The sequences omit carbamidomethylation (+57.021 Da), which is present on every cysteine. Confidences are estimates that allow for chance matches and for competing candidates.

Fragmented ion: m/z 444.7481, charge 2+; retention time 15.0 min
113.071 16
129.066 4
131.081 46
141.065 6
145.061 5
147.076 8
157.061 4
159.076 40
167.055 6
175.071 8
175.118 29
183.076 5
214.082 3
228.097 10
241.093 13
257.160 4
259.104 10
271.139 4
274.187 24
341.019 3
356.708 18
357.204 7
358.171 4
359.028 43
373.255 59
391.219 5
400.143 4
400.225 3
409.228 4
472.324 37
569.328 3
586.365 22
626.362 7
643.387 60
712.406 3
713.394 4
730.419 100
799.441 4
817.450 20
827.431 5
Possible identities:
1. ASSGNVVVR, high
Formula: C36H65N13O13; Calculated mass: 887.4825 Da; Explained intensity: 85%; Stretches of unproven order: none
Annotated peaks: 175.12 (y1 +R) | 274.19 (y2 +V) | 373.26 (y3 +V) | 472.32 (y4 +V) | 586.37 (y5 +N) | 643.39 (y6 +G) | 730.42 (y7 +S) | 817.45 (y8 +S) | 409.23 (y8++) | 159.08 (b2 +AS) | 257.16 (y2-NH3) | 626.36 (y6-NH3) | 712.41 (y7-H2O) | 713.39 (y7-NH3) | 356.71 (y7-H2O++) | 799.44 (y8-H2O) | 400.23 (y8-H2O++) | 141.07 (b2-H2O) | 228.10 (b3-H2O) | 400.14 (b5-NH3) | 131.08 (a2) | 145.06 (SG internal) | 147.08 (SS-CO internal) | 157.06 (SS-H2O internal) | 175.07 (SS internal) | 241.09 (SGN-H2O internal) | 259.10 (SGN internal) | 271.14 (GNV internal) | 358.17 (SGNV internal)

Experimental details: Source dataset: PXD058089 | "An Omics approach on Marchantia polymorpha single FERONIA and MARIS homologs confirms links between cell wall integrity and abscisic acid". The sample was prepared from Marchantia polymorpha. The digesting enzyme was trypsin. Setup: Q Exactive Plus, HCD.